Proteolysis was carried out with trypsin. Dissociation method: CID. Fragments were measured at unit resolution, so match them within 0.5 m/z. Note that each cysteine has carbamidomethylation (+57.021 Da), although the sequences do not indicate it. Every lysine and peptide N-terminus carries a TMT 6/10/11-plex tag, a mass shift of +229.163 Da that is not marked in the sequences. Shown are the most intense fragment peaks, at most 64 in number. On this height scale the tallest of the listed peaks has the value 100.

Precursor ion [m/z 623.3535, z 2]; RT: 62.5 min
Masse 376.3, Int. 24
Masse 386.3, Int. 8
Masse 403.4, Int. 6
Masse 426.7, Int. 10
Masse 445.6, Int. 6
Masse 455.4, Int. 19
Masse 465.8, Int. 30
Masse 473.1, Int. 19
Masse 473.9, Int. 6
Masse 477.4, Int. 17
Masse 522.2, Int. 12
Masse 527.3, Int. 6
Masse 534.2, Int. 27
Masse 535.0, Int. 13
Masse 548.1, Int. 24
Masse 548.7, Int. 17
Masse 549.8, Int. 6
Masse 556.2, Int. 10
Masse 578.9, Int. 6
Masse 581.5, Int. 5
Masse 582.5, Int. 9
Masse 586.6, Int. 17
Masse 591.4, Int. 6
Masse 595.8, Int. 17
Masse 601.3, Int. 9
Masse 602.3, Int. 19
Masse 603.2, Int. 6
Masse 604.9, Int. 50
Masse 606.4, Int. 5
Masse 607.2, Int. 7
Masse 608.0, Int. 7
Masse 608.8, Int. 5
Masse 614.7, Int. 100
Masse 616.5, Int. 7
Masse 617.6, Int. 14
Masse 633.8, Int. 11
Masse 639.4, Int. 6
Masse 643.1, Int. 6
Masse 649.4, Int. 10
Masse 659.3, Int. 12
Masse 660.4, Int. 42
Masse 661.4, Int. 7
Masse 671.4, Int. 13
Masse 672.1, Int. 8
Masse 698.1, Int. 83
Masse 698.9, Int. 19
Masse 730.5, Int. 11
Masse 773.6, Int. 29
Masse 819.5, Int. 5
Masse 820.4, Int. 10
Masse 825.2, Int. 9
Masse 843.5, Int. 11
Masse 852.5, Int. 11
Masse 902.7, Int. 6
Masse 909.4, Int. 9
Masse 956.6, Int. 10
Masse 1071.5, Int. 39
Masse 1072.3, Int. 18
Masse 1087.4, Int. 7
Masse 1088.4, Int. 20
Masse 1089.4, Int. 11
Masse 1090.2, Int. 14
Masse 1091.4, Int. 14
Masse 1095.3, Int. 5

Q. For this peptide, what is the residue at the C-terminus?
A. Arginine, symbol R.

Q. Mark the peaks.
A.
403.4 → y(3) +LDR
660.4 → y(6) +GSI
773.6 → y(7) +L
473.1 → b(2) +NE
730.5 → b(5) +LGS
843.5 → b(6) +I
956.6 → b(7) +L
1071.5 → b(8) +D
386.3 → y(3)-NH3
614.7 → p-H2O(2+)
473.9 → b(2) 13C
661.4 → y(6) 13C
1072.3 → b(8) 13C

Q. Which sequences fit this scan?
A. NELGSILDR
ID confidence: high, 99%